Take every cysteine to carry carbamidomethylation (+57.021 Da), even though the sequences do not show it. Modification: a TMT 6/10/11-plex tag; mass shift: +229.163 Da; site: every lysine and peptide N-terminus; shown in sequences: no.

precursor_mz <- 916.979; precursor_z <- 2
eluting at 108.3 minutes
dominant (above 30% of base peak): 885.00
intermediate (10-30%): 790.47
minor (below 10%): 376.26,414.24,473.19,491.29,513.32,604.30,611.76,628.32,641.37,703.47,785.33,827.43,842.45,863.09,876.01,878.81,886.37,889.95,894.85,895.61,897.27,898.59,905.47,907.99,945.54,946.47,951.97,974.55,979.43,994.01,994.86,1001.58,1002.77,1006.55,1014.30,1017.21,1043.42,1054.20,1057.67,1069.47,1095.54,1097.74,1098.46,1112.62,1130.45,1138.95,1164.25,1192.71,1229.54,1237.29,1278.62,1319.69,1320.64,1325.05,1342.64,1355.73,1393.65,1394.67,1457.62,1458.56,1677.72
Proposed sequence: TM[+15.9949]YWTDSVLDK (prob. 0.99)
Modified residues: oxidation on M2
Elemental formula: C77[13C]8H131N15[15N]2O25S
Backbone bonds with an ion: 3 of 10
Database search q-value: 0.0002
Protein: Nidogen-2 (NID2, Q14112)
Protein positions: 1199-1209
Species: Homo sapiens
Neutral mass: 1831.943 Da
Identified fragments:
- 376.26: y1
- 790.47: y5
- 907.99: prec-H2O++
- 1043.42: b6
- 1192.71: y8
- 1457.62: b10
- 1458.56: b10 iso1

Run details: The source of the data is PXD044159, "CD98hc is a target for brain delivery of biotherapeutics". Sample origin: Homo sapiens. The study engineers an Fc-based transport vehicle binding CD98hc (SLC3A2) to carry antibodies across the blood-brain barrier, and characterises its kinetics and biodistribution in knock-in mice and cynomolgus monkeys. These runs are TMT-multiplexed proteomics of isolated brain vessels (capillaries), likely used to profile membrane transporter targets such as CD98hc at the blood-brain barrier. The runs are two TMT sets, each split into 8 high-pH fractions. Protease for the digest: trypsin. Which instrument and fragmentation? Orbitrap Fusion and CID. Fragment tolerance: 0.5 m/z.